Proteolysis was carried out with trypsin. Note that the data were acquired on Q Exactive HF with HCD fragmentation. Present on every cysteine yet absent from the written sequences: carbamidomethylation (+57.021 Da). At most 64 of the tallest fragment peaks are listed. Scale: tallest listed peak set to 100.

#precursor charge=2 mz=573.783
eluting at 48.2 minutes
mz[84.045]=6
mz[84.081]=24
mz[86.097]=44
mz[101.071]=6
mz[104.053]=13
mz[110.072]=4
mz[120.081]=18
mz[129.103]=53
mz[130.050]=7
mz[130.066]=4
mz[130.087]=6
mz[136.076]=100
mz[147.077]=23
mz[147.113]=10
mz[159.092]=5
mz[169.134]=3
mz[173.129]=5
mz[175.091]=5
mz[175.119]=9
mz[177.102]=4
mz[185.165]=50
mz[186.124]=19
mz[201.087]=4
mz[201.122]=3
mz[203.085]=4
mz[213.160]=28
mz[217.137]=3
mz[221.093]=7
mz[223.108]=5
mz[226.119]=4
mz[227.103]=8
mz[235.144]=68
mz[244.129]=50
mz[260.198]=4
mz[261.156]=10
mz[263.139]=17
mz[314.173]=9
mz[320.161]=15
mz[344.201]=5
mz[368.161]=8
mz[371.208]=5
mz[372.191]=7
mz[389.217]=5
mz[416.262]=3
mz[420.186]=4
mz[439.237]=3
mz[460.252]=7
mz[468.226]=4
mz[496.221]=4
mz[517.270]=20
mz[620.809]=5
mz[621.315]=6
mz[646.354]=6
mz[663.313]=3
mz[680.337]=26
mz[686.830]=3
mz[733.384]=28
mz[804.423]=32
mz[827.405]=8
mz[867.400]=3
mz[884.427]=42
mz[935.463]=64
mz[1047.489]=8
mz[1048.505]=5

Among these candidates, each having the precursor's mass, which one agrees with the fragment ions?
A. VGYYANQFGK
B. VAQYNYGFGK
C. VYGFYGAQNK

C, which is VYGFYGAQNK. Series b and y, matched ions: 4 for A, 2 for B and 11 for C.

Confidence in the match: very strong, 99%
Fragment annotation: 84.045 = Imm-Q-NH3; 84.081 = Imm-K-NH3; 101.071 = Imm-Q; 120.081 = Imm-F; 129.103 = y1-H2O; 130.087 = y1-NH3; 136.076 = Imm-Y; 147.113 = y1; 221.093 = int YG; 235.144 = a2; 244.129 = y2-NH3; 261.156 = y2; 263.139 = b2; 320.161 = b3; 368.161 = int YGF; 372.191 = y3-NH3; 389.217 = y3; 420.186 = int YGAQ; 460.252 = y4; 517.270 = y5; 663.313 = y6-NH3; 680.337 = y6; 827.405 = y7; 867.400 = y8-NH3; 884.427 = y8; 1047.489 = y9
Apparently also in the isolation window: VIMASETAGIR (2+), giving 175.119 = y1; 213.160 = b2; 344.201 = b3; 416.262 = y4; 646.354 = y6; 733.384 = y7; 804.423 = y8; 935.463 = y9